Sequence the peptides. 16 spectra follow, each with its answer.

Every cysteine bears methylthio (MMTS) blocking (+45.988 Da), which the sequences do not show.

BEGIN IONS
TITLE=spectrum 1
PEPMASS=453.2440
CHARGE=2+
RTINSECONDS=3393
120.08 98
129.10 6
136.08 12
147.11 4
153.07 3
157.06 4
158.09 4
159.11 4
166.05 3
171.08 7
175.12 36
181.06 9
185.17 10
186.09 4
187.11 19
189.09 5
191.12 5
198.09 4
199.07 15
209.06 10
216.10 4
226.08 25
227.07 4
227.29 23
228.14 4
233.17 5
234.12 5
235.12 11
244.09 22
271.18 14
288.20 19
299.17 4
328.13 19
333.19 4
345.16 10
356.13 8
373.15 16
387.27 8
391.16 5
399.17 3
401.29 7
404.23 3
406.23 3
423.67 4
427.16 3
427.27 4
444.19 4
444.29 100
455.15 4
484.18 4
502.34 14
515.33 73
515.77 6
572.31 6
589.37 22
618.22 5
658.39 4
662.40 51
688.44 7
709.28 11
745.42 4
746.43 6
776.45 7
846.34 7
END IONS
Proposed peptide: ENFAGVIR
Confidence: 0.99
Monoisotopic mass: 904.4767 Da
Explained intensity: 60%
Order not shown by the fragments: none
Marked peaks:
- 175.12: y1
- 288.20: y2
- 387.27: y3
- 444.29: y4
- 515.33: y5
- 662.40: y6
- 776.45: y7
- 244.09: b2
- 391.16: b3
- 158.09: y1-NH3
- 271.18: y2-NH3
- 427.27: y4-NH3
- 226.08: b2-H2O
- 227.07: b2-NH3
- 373.15: b3-H2O
- 444.19: b4-H2O
- 216.10: a2
- 228.14: internal-AGV
- 120.08: imm. F

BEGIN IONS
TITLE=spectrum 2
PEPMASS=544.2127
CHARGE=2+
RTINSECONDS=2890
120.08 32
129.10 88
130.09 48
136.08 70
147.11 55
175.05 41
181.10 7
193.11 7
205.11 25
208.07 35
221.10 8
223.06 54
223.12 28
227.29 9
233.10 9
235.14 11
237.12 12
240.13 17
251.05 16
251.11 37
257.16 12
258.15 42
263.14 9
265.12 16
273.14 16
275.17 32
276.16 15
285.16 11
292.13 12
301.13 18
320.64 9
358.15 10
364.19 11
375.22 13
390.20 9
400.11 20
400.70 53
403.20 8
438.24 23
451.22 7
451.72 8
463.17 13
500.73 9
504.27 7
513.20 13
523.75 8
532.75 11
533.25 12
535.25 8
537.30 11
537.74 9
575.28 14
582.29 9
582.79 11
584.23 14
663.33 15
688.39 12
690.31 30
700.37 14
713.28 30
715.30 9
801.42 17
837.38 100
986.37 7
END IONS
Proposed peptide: TCFDNADGAK
Confidence: 0.99
Monoisotopic mass: 1086.4110 Da
Explained intensity: 40%
Organism: Arabidopsis thaliana
Order not shown by the fragments: N5-A6, G8-A9
Marked peaks:
- 147.11: y1
- 275.17: y3
- 390.20: y4
- 575.28: y6
- 690.31: y7
- 837.38: y8
- 986.37: y9
- 251.05: b2
- 129.10: y1-H2O
- 130.09: y1-NH3
- 257.16: y3-H2O
- 258.15: y3-NH3
- 223.06: a2
- 120.08: imm. F

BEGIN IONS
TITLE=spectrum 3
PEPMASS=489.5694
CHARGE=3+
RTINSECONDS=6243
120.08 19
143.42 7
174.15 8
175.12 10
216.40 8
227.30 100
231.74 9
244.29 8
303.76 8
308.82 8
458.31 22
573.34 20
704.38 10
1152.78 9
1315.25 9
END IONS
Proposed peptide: DNVSAEFMDGILR
Confidence: 0.90
Monoisotopic mass: 1465.6871 Da
Explained intensity: 32%
Order not shown by the fragments: D1-F7, G10-L12
Marked peaks:
- 175.12: y1
- 458.31: y4
- 573.34: y5
- 704.38: y6
- 120.08: imm. F

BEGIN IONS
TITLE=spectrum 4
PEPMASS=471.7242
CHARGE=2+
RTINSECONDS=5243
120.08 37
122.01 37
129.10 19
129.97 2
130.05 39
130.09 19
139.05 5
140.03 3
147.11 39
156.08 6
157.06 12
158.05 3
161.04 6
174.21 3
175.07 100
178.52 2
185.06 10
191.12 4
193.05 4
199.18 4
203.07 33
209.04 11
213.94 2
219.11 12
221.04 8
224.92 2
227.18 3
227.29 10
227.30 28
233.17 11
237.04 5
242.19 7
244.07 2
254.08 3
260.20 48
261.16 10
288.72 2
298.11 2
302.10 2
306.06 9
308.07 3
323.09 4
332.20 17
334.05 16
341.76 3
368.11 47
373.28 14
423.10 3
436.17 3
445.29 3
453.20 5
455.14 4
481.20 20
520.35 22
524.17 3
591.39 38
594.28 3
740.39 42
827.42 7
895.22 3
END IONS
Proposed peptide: DSCAFILK
Confidence: 0.99
Monoisotopic mass: 941.4351 Da
Explained intensity: 75%
Order not shown by the fragments: none
Marked peaks:
- 147.11: y1
- 260.20: y2
- 373.28: y3
- 520.35: y4
- 591.39: y5
- 740.39: y6
- 827.42: y7
- 203.07: b2
- 423.10: b4
- 129.10: y1-H2O
- 130.09: y1-NH3
- 242.19: y2-H2O
- 185.06: b2-H2O
- 334.05: b3-H2O
- 175.07: a2
- 191.12: internal-AF-CO
- 193.05: internal-CA-CO
- 199.18: internal-IL-CO
- 209.04: internal-SC-CO
- 219.11: internal-AF
- 221.04: internal-CA
- 227.18: internal-IL
- 233.17: internal-FI-CO
- 237.04: internal-SC
- 261.16: internal-FI
- 308.07: internal-SCA
- 332.20: internal-AFI
- 368.11: internal-CAF
- 455.14: internal-SCAF
- 481.20: internal-CAFI
- 120.08: imm. F

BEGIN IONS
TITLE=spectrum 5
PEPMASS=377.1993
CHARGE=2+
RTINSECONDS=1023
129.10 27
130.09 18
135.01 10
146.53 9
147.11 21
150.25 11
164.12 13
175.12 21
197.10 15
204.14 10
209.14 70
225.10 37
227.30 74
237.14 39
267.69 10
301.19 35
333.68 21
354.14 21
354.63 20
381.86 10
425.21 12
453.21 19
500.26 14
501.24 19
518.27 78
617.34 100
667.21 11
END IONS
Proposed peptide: SHEVPGK
Confidence: 0.99
Monoisotopic mass: 752.3817 Da
Explained intensity: 32%
Order not shown by the fragments: none
Marked peaks:
- 147.11: y1
- 204.14: y2
- 301.19: y3
- 333.68: y6++
- 225.10: b2
- 354.14: b3
- 453.21: b4
- 129.10: y1-H2O
- 130.09: y1-NH3
- 197.10: a2
- 425.21: a4

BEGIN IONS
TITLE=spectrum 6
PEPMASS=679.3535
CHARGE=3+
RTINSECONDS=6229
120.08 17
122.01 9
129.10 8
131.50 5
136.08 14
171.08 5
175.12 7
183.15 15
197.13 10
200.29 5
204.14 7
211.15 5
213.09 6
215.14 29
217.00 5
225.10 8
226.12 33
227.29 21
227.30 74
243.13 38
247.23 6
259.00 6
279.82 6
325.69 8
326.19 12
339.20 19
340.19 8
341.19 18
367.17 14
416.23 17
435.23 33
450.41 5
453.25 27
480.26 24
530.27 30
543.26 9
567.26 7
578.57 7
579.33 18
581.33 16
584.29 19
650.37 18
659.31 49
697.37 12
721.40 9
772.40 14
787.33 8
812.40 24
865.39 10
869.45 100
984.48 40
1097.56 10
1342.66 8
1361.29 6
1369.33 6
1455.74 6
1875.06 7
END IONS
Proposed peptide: EIIPQLNMIDPIENGPSR
Confidence: 0.99
Monoisotopic mass: 2035.0408 Da
Explained intensity: 58%
Order not shown by the fragments: E1-I2, I3-Q5, N7-M8, G15-S17
Marked peaks:
- 175.12: y1
- 416.23: y4
- 530.27: y5
- 659.31: y6
- 772.40: y7
- 869.45: y8
- 435.23: y8++
- 984.48: y9
- 1097.56: y10
- 1342.66: y12
- 1455.74: y13
- 243.13: b2
- 581.33: b5
- 341.19: y3-H2O
- 215.14: a2
- 183.15: internal-IP-CO
- 211.15: internal-IP
- 213.09: internal-DP
- 226.12: internal-PQ
- 339.20: internal-IPQ
- 340.19: internal-PIE
- 453.25: internal-PQLN
- 584.29: internal-PQLNM
- 697.37: internal-PQLNMI

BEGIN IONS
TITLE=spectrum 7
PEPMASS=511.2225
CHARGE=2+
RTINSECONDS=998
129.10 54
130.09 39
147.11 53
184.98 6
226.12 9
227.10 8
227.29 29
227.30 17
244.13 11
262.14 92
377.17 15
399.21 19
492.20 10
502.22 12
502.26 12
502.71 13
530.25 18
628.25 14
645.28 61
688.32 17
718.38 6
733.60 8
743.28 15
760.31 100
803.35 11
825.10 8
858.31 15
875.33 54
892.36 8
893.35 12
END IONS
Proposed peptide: RGGGAMDDDK
Confidence: 0.99
Monoisotopic mass: 1020.4295 Da
Explained intensity: 81%
Order not shown by the fragments: R1-A5
Marked peaks:
- 147.11: y1
- 262.14: y2
- 377.17: y3
- 492.20: y4
- 399.21: b5
- 530.25: b6
- 645.28: b7
- 760.31: b8
- 875.33: b9
- 129.10: y1-H2O
- 130.09: y1-NH3
- 244.13: y2-H2O
- 628.25: b7-NH3
- 743.28: b8-NH3
- 858.31: b9-NH3
- 502.26: a6
- 502.22: precursor-H2O++
- 502.71: precursor-NH3++

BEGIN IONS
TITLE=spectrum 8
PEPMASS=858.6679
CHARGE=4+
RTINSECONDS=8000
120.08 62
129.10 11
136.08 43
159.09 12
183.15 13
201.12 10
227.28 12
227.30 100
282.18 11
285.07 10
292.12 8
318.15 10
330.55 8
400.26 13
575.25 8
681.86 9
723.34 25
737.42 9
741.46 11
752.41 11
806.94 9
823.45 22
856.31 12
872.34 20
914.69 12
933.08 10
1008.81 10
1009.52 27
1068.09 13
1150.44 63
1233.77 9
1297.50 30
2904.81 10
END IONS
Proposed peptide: RSNTTYCYDFPLAFGTALELLWASQHPGVK
Confidence: 0.90
Monoisotopic mass: 3430.6479 Da
Explained intensity: 57%
Order not shown by the fragments: R1-Y6, Y8-D9, P11-L21, S24-H26, P27-K30
Marked peaks:
- 400.26: y4
- 752.41: y7
- 823.45: y8
- 1009.52: y9
- 1068.09: y20++
- 723.34: b6
- 872.34: b7
- 1150.44: b9
- 1297.50: b10
- 129.10: y1-H2O
- 282.18: internal-PLA
- 120.08: imm. F
- 136.08: imm. Y
- 159.09: imm. W

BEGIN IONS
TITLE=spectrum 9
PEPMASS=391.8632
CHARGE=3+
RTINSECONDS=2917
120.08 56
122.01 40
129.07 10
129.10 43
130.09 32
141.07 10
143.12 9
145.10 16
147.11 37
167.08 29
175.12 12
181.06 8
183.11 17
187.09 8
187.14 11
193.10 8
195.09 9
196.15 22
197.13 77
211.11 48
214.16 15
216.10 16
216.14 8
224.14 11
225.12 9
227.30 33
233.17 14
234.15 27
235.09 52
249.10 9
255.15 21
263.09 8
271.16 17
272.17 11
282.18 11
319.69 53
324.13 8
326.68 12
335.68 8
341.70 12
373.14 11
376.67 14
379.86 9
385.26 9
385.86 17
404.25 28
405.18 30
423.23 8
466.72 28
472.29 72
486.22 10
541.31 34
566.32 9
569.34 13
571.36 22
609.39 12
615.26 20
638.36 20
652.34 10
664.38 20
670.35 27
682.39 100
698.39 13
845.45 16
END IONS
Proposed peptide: QLCLEHGISK
Confidence: 0.99
Monoisotopic mass: 1172.5682 Da
Explained intensity: 33%
Order not shown by the fragments: Q1-L2, C3-L4, G7-I8
Marked peaks:
- 147.11: y1
- 234.15: y2
- 404.25: y4
- 541.31: y5
- 271.16: y5++
- 670.35: y6
- 335.68: y6++
- 466.72: y8++
- 129.10: y1-H2O
- 130.09: y1-NH3
- 216.14: y2-H2O
- 652.34: y6-H2O
- 326.68: y6-H2O++
- 224.14: b2-H2O
- 225.12: b2-NH3
- 373.14: b3-H2O
- 486.22: b4-H2O
- 615.26: b5-H2O
- 376.67: b6-H2O++
- 405.18: b7-H2O++
- 214.16: a2
- 385.86: precursor-H2O+++
- 324.13: internal-EHG

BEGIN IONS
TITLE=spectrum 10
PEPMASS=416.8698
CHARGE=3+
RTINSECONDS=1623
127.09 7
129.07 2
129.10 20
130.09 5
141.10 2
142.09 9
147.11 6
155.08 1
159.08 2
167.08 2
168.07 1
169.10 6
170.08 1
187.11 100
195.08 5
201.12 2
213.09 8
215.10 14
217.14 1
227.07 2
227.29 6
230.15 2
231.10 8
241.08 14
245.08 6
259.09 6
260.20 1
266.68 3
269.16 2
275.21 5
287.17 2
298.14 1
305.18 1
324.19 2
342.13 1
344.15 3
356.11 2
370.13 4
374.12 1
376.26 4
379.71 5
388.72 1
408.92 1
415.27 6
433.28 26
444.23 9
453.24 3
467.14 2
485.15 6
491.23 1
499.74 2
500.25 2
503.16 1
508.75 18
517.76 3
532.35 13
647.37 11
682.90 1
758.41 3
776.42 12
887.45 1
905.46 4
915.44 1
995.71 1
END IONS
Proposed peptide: DVEEEDVGTKK
Confidence: 0.99
Monoisotopic mass: 1247.5881 Da
Explained intensity: 80%
Order not shown by the fragments: D1-V2
Marked peaks:
- 147.11: y1
- 275.21: y2
- 376.26: y3
- 433.28: y4
- 217.14: y4++
- 532.35: y5
- 266.68: y5++
- 647.37: y6
- 324.19: y6++
- 776.42: y7
- 388.72: y7++
- 905.46: y8
- 453.24: y8++
- 517.76: y9++
- 215.10: b2
- 344.15: b3
- 129.10: y1-H2O
- 130.09: y1-NH3
- 415.27: y4-H2O
- 758.41: y7-H2O
- 379.71: y7-H2O++
- 887.45: y8-H2O
- 444.23: y8-H2O++
- 508.75: y9-H2O++
- 187.11: a2
- 159.08: internal-GT
- 227.07: internal-ED-H2O
- 230.15: internal-TK
- 231.10: internal-EE-CO
- 241.08: internal-EE-H2O
- 245.08: internal-ED
- 259.09: internal-EE
- 269.16: internal-GTK-H2O
- 287.17: internal-GTK
- 356.11: internal-EED-H2O
- 374.12: internal-EED
- 503.16: internal-EEED

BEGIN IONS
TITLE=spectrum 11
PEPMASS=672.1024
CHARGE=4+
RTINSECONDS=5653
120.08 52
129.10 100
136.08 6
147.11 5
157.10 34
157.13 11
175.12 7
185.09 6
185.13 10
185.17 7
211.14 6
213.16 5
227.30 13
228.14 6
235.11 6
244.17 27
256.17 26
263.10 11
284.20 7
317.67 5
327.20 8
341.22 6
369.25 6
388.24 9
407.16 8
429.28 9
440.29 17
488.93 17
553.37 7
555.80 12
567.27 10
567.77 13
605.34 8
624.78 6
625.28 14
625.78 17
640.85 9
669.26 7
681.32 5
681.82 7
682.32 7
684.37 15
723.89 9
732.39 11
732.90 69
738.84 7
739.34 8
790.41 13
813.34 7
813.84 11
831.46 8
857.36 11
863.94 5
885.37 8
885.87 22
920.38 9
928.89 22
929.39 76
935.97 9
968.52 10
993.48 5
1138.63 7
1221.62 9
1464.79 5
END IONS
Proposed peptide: GVVIAIFDSGFDPSAAGLHVTSDGKPK
Confidence: 0.99
Monoisotopic mass: 2684.3810 Da
Explained intensity: 62%
Order not shown by the fragments: G1-V2, S9-G10, G17-L18, T21-D23, G24-K25
Marked peaks:
- 147.11: y1
- 244.17: y2
- 429.28: y4
- 732.39: y7
- 831.46: y8
- 968.52: y9
- 1138.63: y11
- 605.34: y12++
- 640.85: y13++
- 684.37: y14++
- 1464.79: y15
- 732.90: y15++
- 488.93: y15+++
- 790.41: y16++
- 863.94: y17++
- 935.97: y19++
- 993.48: y20++
- 157.10: b2
- 256.17: b3
- 369.25: b4
- 440.29: b5
- 553.37: b6
- 1221.62: b12
- 723.89: y15-H2O++
- 129.10: a2
- 157.13: internal-IA-CO
- 185.09: internal-PS
- 185.13: internal-IA
- 185.17: internal-VI-CO
- 213.16: internal-VI
- 235.11: internal-FD-CO
- 263.10: internal-FD
- 284.20: internal-VIA
- 407.16: internal-FDSG
- 120.08: imm. F

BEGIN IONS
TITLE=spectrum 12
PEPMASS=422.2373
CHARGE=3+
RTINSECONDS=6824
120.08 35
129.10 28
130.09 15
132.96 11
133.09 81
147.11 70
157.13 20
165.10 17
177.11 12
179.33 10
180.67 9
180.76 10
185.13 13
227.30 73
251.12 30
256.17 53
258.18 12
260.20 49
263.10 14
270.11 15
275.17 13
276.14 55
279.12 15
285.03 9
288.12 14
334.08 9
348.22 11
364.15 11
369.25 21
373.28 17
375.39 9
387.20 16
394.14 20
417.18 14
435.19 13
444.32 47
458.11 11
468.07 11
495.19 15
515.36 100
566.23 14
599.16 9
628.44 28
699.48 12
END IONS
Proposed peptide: MFDTAALAALLK
Confidence: 0.99
Monoisotopic mass: 1263.6897 Da
Explained intensity: 64%
Order not shown by the fragments: M1-F2
Marked peaks:
- 147.11: y1
- 260.20: y2
- 373.28: y3
- 444.32: y4
- 515.36: y5
- 258.18: y5++
- 628.44: y6
- 699.48: y7
- 279.12: b2
- 394.14: b3
- 495.19: b4
- 566.23: b5
- 129.10: y1-H2O
- 130.09: y1-NH3
- 251.12: a2
- 157.13: internal-AL-CO
- 185.13: internal-AL
- 256.17: internal-AAL
- 263.10: internal-FD
- 270.11: internal-DTA-H2O
- 288.12: internal-DTA
- 364.15: internal-FDT
- 369.25: internal-LAAL
- 435.19: internal-FDTA
- 120.08: imm. F

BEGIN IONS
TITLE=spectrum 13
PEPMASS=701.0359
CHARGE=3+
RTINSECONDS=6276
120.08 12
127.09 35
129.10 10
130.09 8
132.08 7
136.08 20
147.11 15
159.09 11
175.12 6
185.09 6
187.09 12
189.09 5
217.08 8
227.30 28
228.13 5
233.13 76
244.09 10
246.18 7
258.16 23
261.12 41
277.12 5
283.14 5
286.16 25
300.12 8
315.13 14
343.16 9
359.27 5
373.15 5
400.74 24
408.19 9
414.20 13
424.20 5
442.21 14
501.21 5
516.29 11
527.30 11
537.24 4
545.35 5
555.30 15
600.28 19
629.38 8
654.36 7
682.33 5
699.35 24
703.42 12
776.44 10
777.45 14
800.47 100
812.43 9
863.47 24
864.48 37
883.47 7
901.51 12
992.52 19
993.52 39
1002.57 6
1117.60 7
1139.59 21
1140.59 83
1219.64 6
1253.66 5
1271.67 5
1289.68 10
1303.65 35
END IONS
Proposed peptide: VWADQVLATDTTPGTWIVK
Confidence: 0.99
Monoisotopic mass: 2100.0892 Da
Explained intensity: 42%
Order not shown by the fragments: V1-W2, A3-Q5, G14-T15
Marked peaks:
- 147.11: y1
- 246.18: y2
- 359.27: y3
- 545.35: y4
- 703.42: y6
- 800.47: y7
- 400.74: y7++
- 901.51: y8
- 1002.57: y9
- 1117.60: y10
- 1289.68: y12
- 286.16: b2
- 600.28: b5
- 699.35: b6
- 812.43: b7
- 883.47: b8
- 129.10: y1-H2O
- 130.09: y1-NH3
- 1271.67: y12-H2O
- 992.52: y18-H2O++
- 682.33: b6-NH3
- 258.16: a2
- 315.13: internal-ADQ
- 343.16: internal-DQV
- 373.15: internal-WAD
- 414.20: internal-ADQV
- 442.21: internal-PGTW
- 501.21: internal-WADQ
- 555.30: internal-PGTWI
- 654.36: internal-PGTWIV
- 159.09: imm. W

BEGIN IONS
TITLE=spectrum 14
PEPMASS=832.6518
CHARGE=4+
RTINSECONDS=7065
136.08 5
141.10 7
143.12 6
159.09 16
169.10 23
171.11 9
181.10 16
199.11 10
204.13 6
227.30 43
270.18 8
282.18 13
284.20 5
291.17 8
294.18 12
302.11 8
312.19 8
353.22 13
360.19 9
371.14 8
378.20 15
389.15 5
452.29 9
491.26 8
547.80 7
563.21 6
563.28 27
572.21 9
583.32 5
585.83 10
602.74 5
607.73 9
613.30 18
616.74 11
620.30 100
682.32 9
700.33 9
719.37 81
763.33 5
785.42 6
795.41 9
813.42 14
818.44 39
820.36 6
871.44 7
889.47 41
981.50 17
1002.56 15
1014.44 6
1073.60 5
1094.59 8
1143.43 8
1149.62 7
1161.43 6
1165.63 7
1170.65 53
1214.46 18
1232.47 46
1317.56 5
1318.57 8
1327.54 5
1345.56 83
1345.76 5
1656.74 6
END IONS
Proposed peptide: ACTALGDHGDSSALPTLWDSLPAIAVVGGQSSGK
Confidence: 0.85
Monoisotopic mass: 3326.5911 Da
Explained intensity: 81%
Order not shown by the fragments: A1-S12, P15-L17, W18-L21, G29-Q30, G33-K34
Marked peaks:
- 204.13: y2
- 291.17: y3
- 378.20: y4
- 563.28: y6
- 620.30: y7
- 719.37: y8
- 360.19: y8++
- 818.44: y9
- 889.47: y10
- 1002.56: y11
- 1073.60: y12
- 1170.65: y13
- 585.83: y13++
- 1161.43: b12
- 1232.47: b13
- 616.74: b13++
- 1345.56: b14
- 1656.74: b17
- 1143.43: b12-H2O
- 572.21: b12-H2O++
- 1214.46: b13-H2O
- 607.73: b13-H2O++
- 1327.54: b14-H2O
- 763.33: b16-H2O++
- 1317.56: a14
- 141.10: internal-PA-CO
- 143.12: internal-LG-CO
- 169.10: internal-PA
- 171.11: internal-LG
- 181.10: internal-PT-H2O
- 199.11: internal-PT
- 270.18: internal-AVV
- 282.18: internal-ALP
- 284.20: internal-IAV
- 294.18: internal-LPT-H2O
- 302.11: internal-WD
- 312.19: internal-LPT
- 353.22: internal-PAIA
- 371.14: internal-WDS-H2O
- 389.15: internal-WDS
- 452.29: internal-PAIAV
- 613.30: internal-PTLWD
- 700.33: internal-PTLWDS
- 159.09: imm. W

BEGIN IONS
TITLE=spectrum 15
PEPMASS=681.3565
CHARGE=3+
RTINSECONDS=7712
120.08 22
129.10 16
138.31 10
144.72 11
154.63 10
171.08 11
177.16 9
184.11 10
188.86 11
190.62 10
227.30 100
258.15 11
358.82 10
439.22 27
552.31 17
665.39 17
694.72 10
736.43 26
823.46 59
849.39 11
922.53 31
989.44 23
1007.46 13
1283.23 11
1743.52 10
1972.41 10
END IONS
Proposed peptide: DMKPETFASLVSAILYEK
Confidence: 0.90
Monoisotopic mass: 2041.0442 Da
Explained intensity: 54%
Order not shown by the fragments: D1-F7, A8-S9, Y16-K18
Marked peaks:
- 439.22: y3
- 552.31: y4
- 665.39: y5
- 736.43: y6
- 823.46: y7
- 922.53: y8
- 849.39: b7
- 1007.46: b9
- 129.10: y1-H2O
- 258.15: y2-H2O
- 989.44: b9-H2O
- 120.08: imm. F

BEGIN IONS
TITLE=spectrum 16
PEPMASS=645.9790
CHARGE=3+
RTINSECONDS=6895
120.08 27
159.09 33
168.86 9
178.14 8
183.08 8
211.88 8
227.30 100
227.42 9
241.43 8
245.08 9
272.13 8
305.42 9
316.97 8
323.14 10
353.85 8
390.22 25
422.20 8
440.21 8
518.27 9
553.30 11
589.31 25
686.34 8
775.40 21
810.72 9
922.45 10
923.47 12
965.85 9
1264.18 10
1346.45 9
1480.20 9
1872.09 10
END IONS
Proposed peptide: EAASVLDEAQFWAQWGK
Confidence: 0.90
Monoisotopic mass: 1934.9163 Da
Explained intensity: 45%
Order not shown by the fragments: E1-A3, S4-D7, E8-Q10, W15-K17
Marked peaks:
- 390.22: y3
- 518.27: y4
- 589.31: y5
- 775.40: y6
- 922.45: y7
- 272.13: b3
- 686.34: b7
- 183.08: b2-H2O
- 440.21: b5-H2O
- 553.30: b6-H2O
- 245.08: internal-DE
- 120.08: imm. F
- 159.09: imm. W

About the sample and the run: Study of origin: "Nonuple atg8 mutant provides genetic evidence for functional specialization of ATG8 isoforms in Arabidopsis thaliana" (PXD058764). Source species: Arabidopsis thaliana. Experimental condition: strain: Col-0; material: seedlings, 7-day-old; extract: streptavidin pull-down of biotinylated proteins, on-bead trypsin digest. The proteins had been digested by trypsin. Mass spectrometer Orbitrap Exploris 480, fragmentation HCD.